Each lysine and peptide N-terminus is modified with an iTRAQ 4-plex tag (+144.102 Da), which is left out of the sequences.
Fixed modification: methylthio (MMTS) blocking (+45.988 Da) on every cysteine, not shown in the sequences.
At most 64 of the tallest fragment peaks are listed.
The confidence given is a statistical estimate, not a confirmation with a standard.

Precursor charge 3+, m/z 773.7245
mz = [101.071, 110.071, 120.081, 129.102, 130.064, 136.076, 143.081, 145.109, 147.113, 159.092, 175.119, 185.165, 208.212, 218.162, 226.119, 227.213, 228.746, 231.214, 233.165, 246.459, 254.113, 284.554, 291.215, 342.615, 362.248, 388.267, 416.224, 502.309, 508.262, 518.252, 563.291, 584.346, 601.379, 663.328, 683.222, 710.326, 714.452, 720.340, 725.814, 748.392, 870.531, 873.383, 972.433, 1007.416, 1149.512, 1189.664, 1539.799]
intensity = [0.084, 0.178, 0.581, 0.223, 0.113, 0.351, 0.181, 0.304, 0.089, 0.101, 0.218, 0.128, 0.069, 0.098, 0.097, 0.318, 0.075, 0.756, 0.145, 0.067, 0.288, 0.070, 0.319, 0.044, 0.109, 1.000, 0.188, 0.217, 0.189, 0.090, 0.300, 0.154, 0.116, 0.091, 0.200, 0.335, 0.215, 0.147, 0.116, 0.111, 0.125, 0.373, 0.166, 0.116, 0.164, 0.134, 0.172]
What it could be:
1. DGVFM[+15.9949]YFEDNAGVIVNPK - 99%
Modified residues: oxidation on M5 | Calculated monoisotopic mass: 2318.1497 Da | Precursor mass error: +0.9 ppm | Order taken from the database: D1-V3, F7-E8, D9-V13
Assignments:
- 291.215: y1
- 388.267: y2
- 502.309: y3
- 601.379: y4
- 714.452: y5
- 416.224: b3
- 563.291: b4
- 710.326: b5
- 873.383: b6
- 1149.512: b8
- 584.346: y4-NH3
- 120.081: F immonium
- 136.076: Y immonium
- 145.109: tag ion

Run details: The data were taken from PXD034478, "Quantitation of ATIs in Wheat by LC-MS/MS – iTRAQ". The study covers Triticum aestivum and Triticum turgidum subsp. durum. Amylase/trypsin inhibitors (ATIs) were silenced in common wheat (Bobwhite, by RNAi) and durum wheat (Svevo, by CRISPR-Cas9 editing), and controls and silenced lines were compared by several LC-MS/MS quantitation approaches. In this iTRAQ dataset each durum or common wheat repetition combined the control cultivar (two channels) and one silenced line (two channels) in a 4-plex, fractionated into 12 high-pH fractions. Sample conditions: material: wholemeal flour (grain); extract: total extractable protein (50% 1-propanol, Tris-HCl, DTT), tryptic peptides; itraq mix: control cultivar (114, 116) and ATI-silenced line (115, 117). The enzyme used for digestion was trypsin. Tandem mass spectra were obtained on Q Exactive HF.